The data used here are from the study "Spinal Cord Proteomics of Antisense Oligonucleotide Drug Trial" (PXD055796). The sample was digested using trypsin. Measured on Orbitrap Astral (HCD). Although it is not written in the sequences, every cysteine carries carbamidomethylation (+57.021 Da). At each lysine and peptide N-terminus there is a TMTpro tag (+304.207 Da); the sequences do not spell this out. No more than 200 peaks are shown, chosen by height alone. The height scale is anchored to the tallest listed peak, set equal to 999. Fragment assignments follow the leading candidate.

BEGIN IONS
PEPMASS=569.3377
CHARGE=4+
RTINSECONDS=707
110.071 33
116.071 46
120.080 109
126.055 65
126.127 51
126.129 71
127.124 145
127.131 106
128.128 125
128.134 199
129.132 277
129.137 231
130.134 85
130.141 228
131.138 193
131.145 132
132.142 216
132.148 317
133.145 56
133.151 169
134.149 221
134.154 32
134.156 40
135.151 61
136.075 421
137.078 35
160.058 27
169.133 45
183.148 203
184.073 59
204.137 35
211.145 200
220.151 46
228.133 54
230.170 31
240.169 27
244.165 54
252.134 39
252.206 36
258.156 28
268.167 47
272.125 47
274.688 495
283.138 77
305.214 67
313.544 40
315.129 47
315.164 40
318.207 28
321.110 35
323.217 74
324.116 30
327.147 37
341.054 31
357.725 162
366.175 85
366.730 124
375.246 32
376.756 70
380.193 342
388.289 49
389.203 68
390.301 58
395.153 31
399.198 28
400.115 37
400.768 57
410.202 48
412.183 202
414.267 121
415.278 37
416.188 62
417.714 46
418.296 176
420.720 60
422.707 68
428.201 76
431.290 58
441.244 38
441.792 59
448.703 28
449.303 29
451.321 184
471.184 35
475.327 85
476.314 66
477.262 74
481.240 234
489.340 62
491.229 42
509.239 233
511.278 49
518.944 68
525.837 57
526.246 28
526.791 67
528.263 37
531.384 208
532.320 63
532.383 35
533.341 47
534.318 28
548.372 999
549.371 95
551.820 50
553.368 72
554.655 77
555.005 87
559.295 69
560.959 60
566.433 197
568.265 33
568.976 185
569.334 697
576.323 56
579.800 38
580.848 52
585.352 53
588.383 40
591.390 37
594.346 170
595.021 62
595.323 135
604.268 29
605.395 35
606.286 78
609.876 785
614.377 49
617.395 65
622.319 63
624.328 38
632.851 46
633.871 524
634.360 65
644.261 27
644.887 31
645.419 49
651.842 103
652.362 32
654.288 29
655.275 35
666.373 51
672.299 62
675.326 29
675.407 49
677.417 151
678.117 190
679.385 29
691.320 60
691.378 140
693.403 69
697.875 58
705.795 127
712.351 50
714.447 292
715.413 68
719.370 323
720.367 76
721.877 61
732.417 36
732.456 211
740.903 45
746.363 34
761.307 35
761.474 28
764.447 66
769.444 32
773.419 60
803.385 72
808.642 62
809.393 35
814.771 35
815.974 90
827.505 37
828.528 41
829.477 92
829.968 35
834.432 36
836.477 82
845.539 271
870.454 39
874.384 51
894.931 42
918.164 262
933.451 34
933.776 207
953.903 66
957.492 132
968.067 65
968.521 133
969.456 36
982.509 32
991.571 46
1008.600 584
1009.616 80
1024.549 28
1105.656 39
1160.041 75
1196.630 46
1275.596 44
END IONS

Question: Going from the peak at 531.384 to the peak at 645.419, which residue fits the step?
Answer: The interval measures 114.035 and matches asparagine (N), residue mass 114.043.

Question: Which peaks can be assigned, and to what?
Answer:
  451.321 y1
  548.372 y2
  274.688 y2++
  585.352 y8++
  633.871 y9++
  715.413 y10++
  418.296 b1
  531.384 b2
  645.419 b3
  732.456 b4
  845.539 b5
  1008.600 b6
  1105.656 b7
  714.447 b4-H2O
  828.528 b5-NH3
  991.571 b6-NH3
  390.301 a1
  569.334 prec++++
  252.134 PPG internal
  283.138 PGQ internal
  315.129 GQE internal
  315.164 INS internal
  380.193 PPGQ internal
  412.183 PGQE internal
  606.286 PPGQEP internal
  622.319 PGQEPI internal
  136.075 immonium Y
  305.214 intact tag
  126.127 reporter
  126.129 reporter
  127.124 reporter
  127.131 reporter
  128.128 reporter
  128.134 reporter
  129.132 reporter
  129.137 reporter
  130.134 reporter
  130.141 reporter
  131.138 reporter
  131.145 reporter
  132.142 reporter
  132.148 reporter
  133.145 reporter
  133.151 reporter
  134.149 reporter
  134.154 reporter
  134.156 reporter
  135.151 reporter
  137.078 immonium Y M+1
  532.383 b2 M+1
  549.371 y2 M+1

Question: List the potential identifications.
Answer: LINSLYPPGQEPIPK
Estimated confidence: secure, 99%